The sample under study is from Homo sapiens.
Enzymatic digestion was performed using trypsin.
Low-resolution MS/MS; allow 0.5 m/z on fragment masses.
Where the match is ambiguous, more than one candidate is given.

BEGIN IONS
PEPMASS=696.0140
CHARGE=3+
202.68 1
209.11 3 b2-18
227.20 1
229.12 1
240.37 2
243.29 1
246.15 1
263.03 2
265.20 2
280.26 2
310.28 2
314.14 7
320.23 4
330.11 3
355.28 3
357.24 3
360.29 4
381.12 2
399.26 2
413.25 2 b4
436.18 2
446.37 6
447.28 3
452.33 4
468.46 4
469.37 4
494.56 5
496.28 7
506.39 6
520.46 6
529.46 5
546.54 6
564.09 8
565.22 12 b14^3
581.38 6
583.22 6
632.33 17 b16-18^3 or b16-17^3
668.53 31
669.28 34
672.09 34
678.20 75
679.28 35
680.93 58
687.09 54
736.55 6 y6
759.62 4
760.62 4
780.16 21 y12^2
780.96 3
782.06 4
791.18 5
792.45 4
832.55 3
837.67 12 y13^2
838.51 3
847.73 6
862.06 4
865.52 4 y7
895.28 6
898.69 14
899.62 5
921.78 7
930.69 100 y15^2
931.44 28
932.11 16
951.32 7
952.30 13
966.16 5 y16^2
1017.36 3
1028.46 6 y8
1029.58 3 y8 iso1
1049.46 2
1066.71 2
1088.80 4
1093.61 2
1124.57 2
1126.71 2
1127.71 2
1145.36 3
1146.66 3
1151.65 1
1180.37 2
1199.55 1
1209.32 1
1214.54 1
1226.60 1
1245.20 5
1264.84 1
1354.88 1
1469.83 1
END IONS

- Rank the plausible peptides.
  (ac)-LAADDFRVKYETELAM(ox)R
Certainty: highly likely, 85%

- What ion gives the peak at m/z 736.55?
  m/z 736.55 is y6: the last 6 residues (TELAMR), charge 1+.

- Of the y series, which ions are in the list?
  y6, y7, y8, y12, y13, y15 and y16.

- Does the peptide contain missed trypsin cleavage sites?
  The enzyme failed to cut after R7 and K9, giving a count of 2.